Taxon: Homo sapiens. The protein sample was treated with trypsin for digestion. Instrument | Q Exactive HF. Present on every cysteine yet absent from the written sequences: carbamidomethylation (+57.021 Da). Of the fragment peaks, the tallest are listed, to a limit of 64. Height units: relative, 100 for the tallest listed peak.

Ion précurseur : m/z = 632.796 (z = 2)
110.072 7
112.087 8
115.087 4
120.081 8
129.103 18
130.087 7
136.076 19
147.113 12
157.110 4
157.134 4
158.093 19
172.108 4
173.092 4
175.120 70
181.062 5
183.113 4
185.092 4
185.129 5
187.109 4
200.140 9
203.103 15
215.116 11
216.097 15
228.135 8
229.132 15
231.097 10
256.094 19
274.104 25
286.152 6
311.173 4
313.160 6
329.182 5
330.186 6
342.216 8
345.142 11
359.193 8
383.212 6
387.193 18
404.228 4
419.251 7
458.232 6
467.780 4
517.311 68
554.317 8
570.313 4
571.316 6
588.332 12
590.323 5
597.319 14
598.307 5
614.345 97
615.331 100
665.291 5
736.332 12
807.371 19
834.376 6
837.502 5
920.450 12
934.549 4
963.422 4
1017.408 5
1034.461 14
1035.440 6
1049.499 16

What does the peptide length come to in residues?
The peptide is 11 residues long.

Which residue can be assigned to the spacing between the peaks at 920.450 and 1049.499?
Gap of 129.049 observed, consistent with residue mass 129.043 for glutamate (E).

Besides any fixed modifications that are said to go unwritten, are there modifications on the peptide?
None to report.

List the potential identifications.
SQELAAMEETR 0.99

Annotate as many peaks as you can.
imm. R-NH3 = 112.087 | y1-H2O+ = 157.110 | y1-NH3+ = 158.093 | y1+ = 175.120 | b2+ = 216.097 | b3+ = 345.142 | y5+ = 665.291 | y6+ = 736.332 | y7+ = 807.371 | y8+ = 920.450 | y9+ = 1049.499

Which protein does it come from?
Pleckstrin homology-like domain family B member 2 (PHLDB2, Q86SQ0), residues 584 to 594.

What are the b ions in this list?
b2 and b3.

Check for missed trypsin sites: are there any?
The peptide contains none.